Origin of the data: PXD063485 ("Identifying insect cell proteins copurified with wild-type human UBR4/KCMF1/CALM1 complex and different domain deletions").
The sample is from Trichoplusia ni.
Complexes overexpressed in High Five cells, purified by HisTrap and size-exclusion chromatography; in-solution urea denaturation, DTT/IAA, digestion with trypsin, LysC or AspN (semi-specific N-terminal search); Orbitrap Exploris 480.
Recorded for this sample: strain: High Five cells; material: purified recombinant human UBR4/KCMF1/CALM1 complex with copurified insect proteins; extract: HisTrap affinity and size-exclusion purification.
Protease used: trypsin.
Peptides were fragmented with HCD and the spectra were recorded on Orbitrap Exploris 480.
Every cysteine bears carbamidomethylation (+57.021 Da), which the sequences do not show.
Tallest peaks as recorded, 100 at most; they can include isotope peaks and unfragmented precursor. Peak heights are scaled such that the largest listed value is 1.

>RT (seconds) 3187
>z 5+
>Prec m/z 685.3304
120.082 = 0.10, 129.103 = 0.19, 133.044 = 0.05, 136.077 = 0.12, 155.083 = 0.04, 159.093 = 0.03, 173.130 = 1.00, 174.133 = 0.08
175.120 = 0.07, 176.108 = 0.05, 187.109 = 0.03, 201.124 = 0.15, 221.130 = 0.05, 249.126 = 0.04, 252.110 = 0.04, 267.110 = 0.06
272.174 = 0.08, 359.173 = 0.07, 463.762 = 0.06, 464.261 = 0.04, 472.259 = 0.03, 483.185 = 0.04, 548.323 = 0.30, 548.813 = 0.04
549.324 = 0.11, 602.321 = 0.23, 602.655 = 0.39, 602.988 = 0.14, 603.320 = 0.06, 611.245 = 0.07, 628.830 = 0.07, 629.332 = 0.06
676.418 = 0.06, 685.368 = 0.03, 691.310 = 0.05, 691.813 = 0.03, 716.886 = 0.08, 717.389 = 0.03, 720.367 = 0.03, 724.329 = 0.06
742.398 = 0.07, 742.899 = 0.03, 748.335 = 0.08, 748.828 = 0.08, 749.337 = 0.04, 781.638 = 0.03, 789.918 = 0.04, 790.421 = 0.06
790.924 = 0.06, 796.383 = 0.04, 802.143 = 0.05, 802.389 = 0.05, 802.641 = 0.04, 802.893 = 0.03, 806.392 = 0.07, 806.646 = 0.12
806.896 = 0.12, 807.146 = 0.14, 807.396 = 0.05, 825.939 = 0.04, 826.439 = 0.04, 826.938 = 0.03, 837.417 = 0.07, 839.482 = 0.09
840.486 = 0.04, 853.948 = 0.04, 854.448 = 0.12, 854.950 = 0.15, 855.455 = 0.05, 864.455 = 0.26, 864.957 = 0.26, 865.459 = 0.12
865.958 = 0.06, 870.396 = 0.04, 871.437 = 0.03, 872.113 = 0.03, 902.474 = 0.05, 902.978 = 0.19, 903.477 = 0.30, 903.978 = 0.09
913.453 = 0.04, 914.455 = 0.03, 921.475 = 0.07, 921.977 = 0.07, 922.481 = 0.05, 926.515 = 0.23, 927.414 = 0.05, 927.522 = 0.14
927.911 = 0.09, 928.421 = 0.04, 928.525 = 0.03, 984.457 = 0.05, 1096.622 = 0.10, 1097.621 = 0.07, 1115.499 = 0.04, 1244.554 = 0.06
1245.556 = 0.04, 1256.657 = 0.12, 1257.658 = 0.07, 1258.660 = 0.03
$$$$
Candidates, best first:
1) SLTDEHQLLYDEHNPFNICGISYKPIYR (90%)
Molecular formula: C154H228N40O47S
Calculated monoisotopic mass: 3421.6401 Da
Bond coverage: 12 of 27
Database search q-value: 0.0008
Stretches of unproven order: S1-L2, T3-Q7, L8-H13, P15-F16, N17-I18, G20-I21, P25-Y27
Ions assigned: 175.12 (y1), 548.32 (y4), 676.42 (y5), 839.48 (y6), 926.52 (y7), 463.76 (y7 2+), 1096.62 (y9), 548.81 (y9 2+), 1256.66 (y10), 628.83 (y10 2+), 742.40 (y12 2+), 864.46 (y14 2+), 921.48 (y15 2+), 871.44 (y21 3+), 201.12 (b2), 173.13 (a2), 252.11 (int(HN)), 267.11 (int(EH)), 359.17 (int(NPF)), 472.26 (int(PFNI)), 483.19 (int(TDEH)), 120.08 (imm(F)), 133.04 (imm(C(cam))), 136.08 (imm(Y)), 174.13 (a2 13C), 464.26 (y7 2+ 13C), 549.32 (y4 13C), 629.33 (y10 2+ 13C), 742.90 (y12 2+ 13C), 840.49 (y6 13C), 864.96 (y14 2+ 13C), 865.46 (y14 2+ 13C2), 865.96 (y14 2+ 13C3), 921.98 (y15 2+ 13C), 922.48 (y15 2+ 13C2), 927.52 (y7 13C), 928.53 (y7 13C2), 1097.62 (y9 13C), 1257.66 (y10 13C), 1258.66 (y10 13C2)